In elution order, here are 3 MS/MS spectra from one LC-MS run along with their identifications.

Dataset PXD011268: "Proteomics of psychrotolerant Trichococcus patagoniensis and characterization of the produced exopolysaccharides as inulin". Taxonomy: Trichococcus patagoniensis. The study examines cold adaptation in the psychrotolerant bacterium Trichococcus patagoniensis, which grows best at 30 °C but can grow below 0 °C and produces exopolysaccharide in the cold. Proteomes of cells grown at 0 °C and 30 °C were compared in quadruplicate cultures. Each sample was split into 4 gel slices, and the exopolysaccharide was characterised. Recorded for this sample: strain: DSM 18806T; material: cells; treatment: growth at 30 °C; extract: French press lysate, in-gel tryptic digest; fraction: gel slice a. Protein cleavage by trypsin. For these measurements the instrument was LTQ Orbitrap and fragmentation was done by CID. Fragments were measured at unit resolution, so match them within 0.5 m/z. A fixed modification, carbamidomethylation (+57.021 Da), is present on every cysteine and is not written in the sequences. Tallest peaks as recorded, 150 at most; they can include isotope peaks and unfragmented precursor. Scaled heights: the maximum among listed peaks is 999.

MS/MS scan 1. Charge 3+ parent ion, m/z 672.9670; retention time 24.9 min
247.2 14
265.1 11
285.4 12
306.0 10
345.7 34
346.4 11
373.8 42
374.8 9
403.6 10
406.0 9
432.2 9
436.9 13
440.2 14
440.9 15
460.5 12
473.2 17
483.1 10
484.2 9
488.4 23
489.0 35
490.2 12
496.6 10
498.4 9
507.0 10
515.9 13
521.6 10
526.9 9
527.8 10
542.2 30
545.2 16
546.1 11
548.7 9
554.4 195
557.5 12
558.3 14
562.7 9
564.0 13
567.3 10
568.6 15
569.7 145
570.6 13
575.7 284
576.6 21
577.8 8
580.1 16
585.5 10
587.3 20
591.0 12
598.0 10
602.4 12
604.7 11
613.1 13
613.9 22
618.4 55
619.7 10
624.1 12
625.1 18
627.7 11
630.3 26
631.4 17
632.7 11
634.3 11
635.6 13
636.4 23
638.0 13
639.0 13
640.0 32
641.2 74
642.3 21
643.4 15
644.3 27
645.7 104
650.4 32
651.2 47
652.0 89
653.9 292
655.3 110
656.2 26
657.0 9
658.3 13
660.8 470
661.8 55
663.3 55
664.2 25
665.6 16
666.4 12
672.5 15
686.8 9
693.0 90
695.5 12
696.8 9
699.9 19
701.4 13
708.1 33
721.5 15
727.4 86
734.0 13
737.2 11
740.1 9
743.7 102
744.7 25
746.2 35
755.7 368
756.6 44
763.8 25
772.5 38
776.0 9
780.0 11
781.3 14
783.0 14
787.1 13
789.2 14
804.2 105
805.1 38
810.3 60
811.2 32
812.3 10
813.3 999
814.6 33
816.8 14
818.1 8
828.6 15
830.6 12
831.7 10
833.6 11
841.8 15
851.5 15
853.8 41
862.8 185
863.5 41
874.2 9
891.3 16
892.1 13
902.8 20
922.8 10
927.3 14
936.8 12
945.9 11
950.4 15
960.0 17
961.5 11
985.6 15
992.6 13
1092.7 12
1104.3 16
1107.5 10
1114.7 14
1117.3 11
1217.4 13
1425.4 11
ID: EYVDGM(ox)AQDM(ox)QDLWKR
Probability: 99%
Elemental formula: C85H129N23O30S2
Monoisotopic mass: 2015.8717 Da
Intensity explained: 43%
Order not shown by the fragments: E1-Y2, D4-G5, D9-R16
Fragment matches: 554.4 (y(8)(2+)) | 569.7 (y(14)-H2O(3+)) | 575.7 (y(14)(3+)) | 618.4 (y(9)(2+)) | 653.9 (y(10)(2+)) | 727.4 (y(11)(2+)) | 755.7 (y(12)(2+) or b(13)-H2O(2+)) | 813.3 (y(13)(2+)) | 862.8 (y(14)(2+))

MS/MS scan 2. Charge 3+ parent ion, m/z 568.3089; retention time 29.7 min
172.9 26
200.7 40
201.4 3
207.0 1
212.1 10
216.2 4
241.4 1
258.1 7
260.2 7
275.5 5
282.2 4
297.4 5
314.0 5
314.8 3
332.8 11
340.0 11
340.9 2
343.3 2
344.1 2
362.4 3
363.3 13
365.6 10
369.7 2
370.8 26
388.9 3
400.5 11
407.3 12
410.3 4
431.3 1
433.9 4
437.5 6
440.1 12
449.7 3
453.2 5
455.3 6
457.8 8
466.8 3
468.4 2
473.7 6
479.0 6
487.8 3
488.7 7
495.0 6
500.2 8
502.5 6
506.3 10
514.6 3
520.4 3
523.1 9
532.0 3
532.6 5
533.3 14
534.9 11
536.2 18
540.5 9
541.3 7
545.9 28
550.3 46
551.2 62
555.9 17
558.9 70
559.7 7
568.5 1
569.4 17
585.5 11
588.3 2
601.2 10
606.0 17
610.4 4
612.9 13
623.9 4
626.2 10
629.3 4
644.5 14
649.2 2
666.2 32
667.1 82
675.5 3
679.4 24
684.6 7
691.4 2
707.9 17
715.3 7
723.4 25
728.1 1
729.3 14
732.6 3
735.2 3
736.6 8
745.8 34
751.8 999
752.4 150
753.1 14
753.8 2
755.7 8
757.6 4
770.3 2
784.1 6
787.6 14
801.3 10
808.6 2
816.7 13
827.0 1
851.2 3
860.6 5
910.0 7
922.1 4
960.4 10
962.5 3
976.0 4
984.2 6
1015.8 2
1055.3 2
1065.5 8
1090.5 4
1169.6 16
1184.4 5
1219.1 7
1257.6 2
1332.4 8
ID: TVGIIEDNKVDQIMK
Probability: 90%
Elemental formula: C73H127N19O25S
Monoisotopic mass: 1701.8971 Da
Intensity explained: 50%
Order not shown by the fragments: T1-V2, I5-E6, D7-K15
Fragment matches: 172.9 (a(2)) | 545.9 (y(9)(2+)) | 667.1 (y(11)(2+)) | 723.4 (y(12)(2+)) | 751.8 (y(13)(2+))

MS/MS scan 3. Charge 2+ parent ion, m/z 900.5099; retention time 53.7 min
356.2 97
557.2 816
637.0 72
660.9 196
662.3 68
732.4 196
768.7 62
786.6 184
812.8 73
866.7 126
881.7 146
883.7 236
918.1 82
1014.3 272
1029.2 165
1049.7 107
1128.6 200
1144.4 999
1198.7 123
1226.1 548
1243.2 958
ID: STQAITALMNIVPEIAK
Probability: 90%
Elemental formula: C79H138N20O25S
Monoisotopic mass: 1798.9863 Da
Intensity explained: 46%
Order not shown by the fragments: S1-T6, A7-L8, N10-I11, P13-K17
Fragment matches: 557.2 (y(5)) | 786.6 (b(8)) | 883.7 (y(8)) | 1014.3 (y(9) or b(10)-NH3) | 1144.4 (b(11)) | 1198.7 (y(11))